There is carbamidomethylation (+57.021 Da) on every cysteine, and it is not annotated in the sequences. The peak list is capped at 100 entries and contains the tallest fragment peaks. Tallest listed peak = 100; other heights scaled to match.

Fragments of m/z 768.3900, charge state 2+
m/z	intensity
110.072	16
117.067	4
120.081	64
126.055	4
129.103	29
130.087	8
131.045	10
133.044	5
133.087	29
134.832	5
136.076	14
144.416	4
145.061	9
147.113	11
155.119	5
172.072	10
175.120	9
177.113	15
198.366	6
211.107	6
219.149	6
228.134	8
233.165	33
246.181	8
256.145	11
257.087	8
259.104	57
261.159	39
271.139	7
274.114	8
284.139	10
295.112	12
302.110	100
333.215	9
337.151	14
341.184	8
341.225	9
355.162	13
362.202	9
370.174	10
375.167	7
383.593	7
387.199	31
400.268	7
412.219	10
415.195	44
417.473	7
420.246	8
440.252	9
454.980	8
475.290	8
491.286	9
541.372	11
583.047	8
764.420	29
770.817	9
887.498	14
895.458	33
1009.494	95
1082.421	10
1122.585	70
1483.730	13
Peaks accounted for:
y1 +K: 147.113
y2 +V: 246.181
y3 +S: 333.215
y4 +S: 420.246
y5 +A: 491.286
y8 +SSV: 764.420
y9 +M: 895.458
y10 +N: 1009.494
y11 +I: 1122.585
y1-H2O: 129.103
y1-NH3: 130.087
Best candidate: [+42.0106]-SGNIINMSSVASSVK, probability 99%
PTMs: acetylation on the N-terminus; Calculated monoisotopic mass: 1534.7661 Da; Share of listed intensity explained: 28%

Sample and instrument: Species sampled: Homo sapiens. Experimental condition: strain: HEK293T; material: cells; method: Q Exactive, data-dependent MS/MS. Digestion protease: trypsin. The technique used to fragment the peptides was HCD.